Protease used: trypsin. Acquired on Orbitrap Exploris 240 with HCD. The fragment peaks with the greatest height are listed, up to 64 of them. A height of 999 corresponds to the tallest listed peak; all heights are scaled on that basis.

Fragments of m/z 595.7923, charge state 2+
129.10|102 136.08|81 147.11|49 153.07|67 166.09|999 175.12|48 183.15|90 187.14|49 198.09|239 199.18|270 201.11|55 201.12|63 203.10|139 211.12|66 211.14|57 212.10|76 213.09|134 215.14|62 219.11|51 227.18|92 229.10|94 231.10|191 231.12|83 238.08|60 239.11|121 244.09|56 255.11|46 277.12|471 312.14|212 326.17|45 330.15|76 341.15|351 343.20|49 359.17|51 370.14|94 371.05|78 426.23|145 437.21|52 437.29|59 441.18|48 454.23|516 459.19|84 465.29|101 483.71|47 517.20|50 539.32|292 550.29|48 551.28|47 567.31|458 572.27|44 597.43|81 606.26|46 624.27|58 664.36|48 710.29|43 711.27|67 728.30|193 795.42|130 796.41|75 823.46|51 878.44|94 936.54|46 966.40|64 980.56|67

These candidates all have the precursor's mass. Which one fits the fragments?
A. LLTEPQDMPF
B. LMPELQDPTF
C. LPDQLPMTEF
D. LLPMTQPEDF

Option: C; peptide: LPDQLPMTEF. b and y ions matched in the spectrum: 2 for A, 1 for B, 7 for C and 2 for D.

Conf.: 0.99
Ions assigned: 166.09 -> y1 | 624.27 -> y5 | 211.14 -> b2 | 326.17 -> b3 | 454.23 -> b4 | 567.31 -> b5 | 664.36 -> b6 | 277.12 -> y2-H2O | 606.26 -> y5-H2O | 437.21 -> b4-NH3 | 878.44 -> b8-H2O | 183.15 -> a2 | 426.23 -> a4 | 539.32 -> a5 | 312.14 -> int(PMT-H2O) | 330.15 -> int(PMT) | 341.15 -> int(PDQ) | 459.19 -> int(PMTE) | 551.28 -> int(PDQLP)